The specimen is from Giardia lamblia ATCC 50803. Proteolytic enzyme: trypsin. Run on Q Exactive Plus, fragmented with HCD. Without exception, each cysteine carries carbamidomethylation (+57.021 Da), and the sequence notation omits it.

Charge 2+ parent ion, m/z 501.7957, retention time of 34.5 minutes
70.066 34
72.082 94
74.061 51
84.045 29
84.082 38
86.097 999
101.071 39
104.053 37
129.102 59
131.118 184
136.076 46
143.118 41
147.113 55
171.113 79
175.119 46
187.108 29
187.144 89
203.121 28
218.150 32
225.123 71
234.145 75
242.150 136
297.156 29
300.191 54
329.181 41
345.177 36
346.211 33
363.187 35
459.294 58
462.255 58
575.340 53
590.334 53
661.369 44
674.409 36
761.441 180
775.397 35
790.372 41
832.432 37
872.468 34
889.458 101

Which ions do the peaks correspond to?
imm. V at 72.082 | imm. E-18 at 84.045 | imm. K-17 at 84.082 | imm. L/I at 86.097 | imm. Q at 101.071 | y1-18 at 129.102 | y1 at 147.113 | SV internal at 187.108 | b2-17 at 225.123 | y2 at 234.145 | b2 at 242.150 | SVI internal at 300.191 | b3 at 329.181 | y3-18 at 345.177 | y3 at 363.187 | y4 at 462.255 | y5 at 575.340 | y6 at 674.409 | y7 at 761.441 | y8-17 at 872.468

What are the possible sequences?
LQSVIVESK [99%]

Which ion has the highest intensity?
m/z 86.097 corresponds to imm. L/I, i.e. the immonium ion of leucine or isoleucine.

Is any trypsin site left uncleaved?
There are none.

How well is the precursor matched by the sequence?
Using the theoretical m/z of 501.7951, one obtains an error of +1.1 ppm.